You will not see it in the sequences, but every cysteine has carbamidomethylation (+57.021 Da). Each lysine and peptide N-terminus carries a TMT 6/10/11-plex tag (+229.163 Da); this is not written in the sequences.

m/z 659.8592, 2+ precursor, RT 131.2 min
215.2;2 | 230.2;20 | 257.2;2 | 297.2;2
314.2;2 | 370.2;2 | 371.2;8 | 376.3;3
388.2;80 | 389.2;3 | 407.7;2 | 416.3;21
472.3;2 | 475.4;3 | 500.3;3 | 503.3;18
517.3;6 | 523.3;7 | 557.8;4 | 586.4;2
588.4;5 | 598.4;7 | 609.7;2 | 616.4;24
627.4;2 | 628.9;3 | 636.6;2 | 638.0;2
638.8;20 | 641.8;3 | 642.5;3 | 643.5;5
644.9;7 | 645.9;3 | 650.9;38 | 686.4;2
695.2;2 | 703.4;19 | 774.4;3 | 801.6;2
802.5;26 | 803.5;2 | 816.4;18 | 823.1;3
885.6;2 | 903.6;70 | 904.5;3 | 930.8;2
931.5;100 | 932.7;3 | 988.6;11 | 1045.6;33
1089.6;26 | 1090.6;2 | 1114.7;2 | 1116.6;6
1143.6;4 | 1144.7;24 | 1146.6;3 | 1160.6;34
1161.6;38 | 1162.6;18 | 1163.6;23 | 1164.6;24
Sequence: WSLWEGGVR 0.99
Monoisotopic mass: 1317.7033 Da; Precursor mass error: +0.4 ppm; Share of listed intensity explained: 65%; Bond coverage: 8 of 8; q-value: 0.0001; Species: Homo sapiens; Measured neutral mass: 1317.704 Da; Order not fixed by the main ion series: none
Fragment assignments: 931.5 = b5, 388.2 = y4, 903.6 = y8, 650.9 = precursor-H2O++, 1045.6 = b7, 802.5 = b4, 1144.7 = b8, 616.4 = b3, 416.3 = b1, 703.4 = y6, 816.4 = y7, 503.3 = b2, 988.6 = b6, 371.2 = y4-NH3, 598.4 = b3-H2O, 517.3 = y5, 588.4 = a3, 904.5 = y8 13C, 932.7 = b5 13C, 389.2 = y4 13C, 475.4 = a2, 500.3 = y5-NH3, 314.2 = y3-NH3, 686.4 = y6-NH3, 257.2 = y2-NH3, 885.6 = y8-H2O, 803.5 = b4 13C

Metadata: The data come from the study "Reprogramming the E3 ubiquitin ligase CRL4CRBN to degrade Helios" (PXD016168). The biological source of the sample is Homo sapiens. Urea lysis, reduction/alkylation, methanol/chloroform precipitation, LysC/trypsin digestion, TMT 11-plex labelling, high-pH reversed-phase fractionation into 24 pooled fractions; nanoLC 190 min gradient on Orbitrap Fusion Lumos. Sample conditions: run type: fraction series; strain: Jurkat; material: cells; health: T-cell acute lymphoblastic leukemia cell line; time: 4 hours; tmt channels: vehicle (DMSO) x3, ALV1 1 µM, ALV2 1 µM; fraction: 10. Proteolytic enzyme: trypsin. Spectra were recorded on Orbitrap Fusion Lumos using CID fragmentation. Fragment masses are of low resolution, good to about 0.5 m/z.